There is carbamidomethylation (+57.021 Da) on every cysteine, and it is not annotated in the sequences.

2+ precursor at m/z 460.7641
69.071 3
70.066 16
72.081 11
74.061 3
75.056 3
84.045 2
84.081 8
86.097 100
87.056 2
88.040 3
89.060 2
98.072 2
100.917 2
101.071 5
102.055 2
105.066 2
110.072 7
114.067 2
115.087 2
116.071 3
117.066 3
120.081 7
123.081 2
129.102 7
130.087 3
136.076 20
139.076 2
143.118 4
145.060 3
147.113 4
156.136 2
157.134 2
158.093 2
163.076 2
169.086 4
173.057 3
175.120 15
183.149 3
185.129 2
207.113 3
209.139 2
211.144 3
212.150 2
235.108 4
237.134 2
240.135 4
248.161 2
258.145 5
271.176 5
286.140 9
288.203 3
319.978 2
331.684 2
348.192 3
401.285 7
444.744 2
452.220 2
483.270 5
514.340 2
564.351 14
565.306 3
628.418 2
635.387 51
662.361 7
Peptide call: DGIAYIIR
Confidence in the match: 99%
PTMs: none | Matched intensity: 62% | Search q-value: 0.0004 | Neutral mass: 919.514 Da | Order not fixed by the main ion series: D1-G2
Marked peaks: imm L/I at 86.097, y5 at 635.387, imm Y at 136.076, y1 at 175.120, y4 at 564.351, b3 at 286.140, y3 at 401.285, a3 at 258.145, y2-NH3 at 271.176, AY internal at 235.108, a1 at 88.040, b2 at 173.057, a2 at 145.060, AY-CO internal at 207.113, y2 at 288.203, IAY internal at 348.192, IA internal at 185.129, y1-NH3 at 158.093, IA-CO internal at 157.134

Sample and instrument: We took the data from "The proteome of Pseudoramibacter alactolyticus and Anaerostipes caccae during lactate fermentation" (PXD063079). The study covers Anaerostipes caccae and Pseudoramibacter alactolyticus. Experimental condition: material: cells; time: mid-exponential phase. Protease: trypsin. Tandem mass spectra were obtained on Q Exactive by means of HCD fragmentation.